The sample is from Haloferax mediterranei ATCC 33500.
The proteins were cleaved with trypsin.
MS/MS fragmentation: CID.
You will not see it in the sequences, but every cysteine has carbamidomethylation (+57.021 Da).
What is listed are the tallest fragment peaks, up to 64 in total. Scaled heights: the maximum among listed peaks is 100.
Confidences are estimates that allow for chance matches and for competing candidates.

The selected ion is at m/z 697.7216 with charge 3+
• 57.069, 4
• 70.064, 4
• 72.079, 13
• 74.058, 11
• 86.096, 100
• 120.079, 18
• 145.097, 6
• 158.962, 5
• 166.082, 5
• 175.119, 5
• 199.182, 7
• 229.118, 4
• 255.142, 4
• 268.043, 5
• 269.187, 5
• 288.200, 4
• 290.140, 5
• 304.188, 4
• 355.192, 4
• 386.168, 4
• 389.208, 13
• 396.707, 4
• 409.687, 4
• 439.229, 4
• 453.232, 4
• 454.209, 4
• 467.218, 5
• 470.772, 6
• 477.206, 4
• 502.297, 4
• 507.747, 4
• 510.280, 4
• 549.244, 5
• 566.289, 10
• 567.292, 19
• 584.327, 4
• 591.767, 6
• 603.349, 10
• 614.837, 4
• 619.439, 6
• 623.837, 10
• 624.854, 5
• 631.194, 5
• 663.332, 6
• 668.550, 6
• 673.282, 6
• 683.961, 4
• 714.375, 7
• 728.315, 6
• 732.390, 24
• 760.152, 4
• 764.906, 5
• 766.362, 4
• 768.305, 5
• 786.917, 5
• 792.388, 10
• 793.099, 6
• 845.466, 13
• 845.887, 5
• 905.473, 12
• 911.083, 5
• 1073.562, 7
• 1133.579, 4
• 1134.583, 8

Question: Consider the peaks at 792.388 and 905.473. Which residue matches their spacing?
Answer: They sit 113.085 apart, and that matches leucine or isoleucine (L/I) (residue mass 113.084).

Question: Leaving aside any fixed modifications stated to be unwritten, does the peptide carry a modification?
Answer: Negative.

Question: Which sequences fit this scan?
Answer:
1. VSEHIPEIIDLIETLVDR: almost certain, 99%

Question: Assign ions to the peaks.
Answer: 175.12 (y1), 290.14 (y2), 389.21 (y3), 502.30 (y4), 603.35 (y5), 732.39 (y6), 845.47 (y7), 566.29 (b5), 792.39 (b7), 905.47 (b8), 453.23 (b8 2+), 1133.58 (b10), 567.29 (b10 2+), 623.84 (b11 2+), 714.38 (y6-H2O), 470.77 (y8-H2O 2+), 614.84 (b11-H2O 2+), 229.12 (internal-ID), 70.06 (imm P), 72.08 (imm V), 74.06 (imm T), 86.10 (imm L/I)